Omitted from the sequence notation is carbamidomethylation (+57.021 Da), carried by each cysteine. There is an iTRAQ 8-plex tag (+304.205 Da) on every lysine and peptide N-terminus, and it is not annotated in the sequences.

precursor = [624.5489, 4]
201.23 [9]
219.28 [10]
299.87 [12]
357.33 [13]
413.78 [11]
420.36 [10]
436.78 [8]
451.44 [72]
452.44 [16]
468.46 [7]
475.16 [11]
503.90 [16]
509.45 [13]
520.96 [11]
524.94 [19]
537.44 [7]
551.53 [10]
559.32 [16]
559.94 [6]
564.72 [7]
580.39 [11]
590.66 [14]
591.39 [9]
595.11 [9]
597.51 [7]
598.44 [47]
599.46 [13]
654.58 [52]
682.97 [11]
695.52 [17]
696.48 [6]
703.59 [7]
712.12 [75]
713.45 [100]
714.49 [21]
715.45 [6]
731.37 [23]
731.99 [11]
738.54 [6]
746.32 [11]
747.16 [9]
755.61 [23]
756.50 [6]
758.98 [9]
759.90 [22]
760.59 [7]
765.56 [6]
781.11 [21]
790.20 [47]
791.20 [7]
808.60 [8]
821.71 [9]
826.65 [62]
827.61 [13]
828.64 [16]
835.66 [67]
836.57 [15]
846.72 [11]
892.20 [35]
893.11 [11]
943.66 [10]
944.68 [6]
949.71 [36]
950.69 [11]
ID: YHLSDQCVDSCLDM(ox)K
How sure: confident
Modifications: oxidation on M14; Monoisotopic mass: 2494.1752 Da; Bonds covered: 9 of 14; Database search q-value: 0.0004; Residues the ladder does not order: H2-Q6, C7-V8
Annotation: 713.45 y3, 712.12 b9²⁺, 451.44 y1, 835.66 b11²⁺, 826.65 y4, 654.58 b8²⁺, 598.44 y2, 949.71 b13²⁺, 892.20 b12²⁺, 755.61 b10²⁺, 714.49 y3 M+1, 524.94 b6²⁺, 695.52 y3-H2O, 452.44 y1 M+1, 599.46 y2 M+1, 827.61 y4 M+1, 357.33 y3²⁺, 299.87 y2²⁺, 413.78 y4²⁺, 580.39 y2-H2O, 595.11 y7²⁺, 808.60 y4-H2O, 537.44 y6²⁺, 468.46 b1

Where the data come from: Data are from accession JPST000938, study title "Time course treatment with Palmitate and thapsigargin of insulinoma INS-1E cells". organism=Rattus rattus. Sample conditions: material: INS-1E insulinoma cells; strain: INS-1E. The enzyme used for digestion was trypsin. Recorded with CID fragmentation (instrument: LTQ Orbitrap Velos). Fragment tolerance: 0.5 m/z.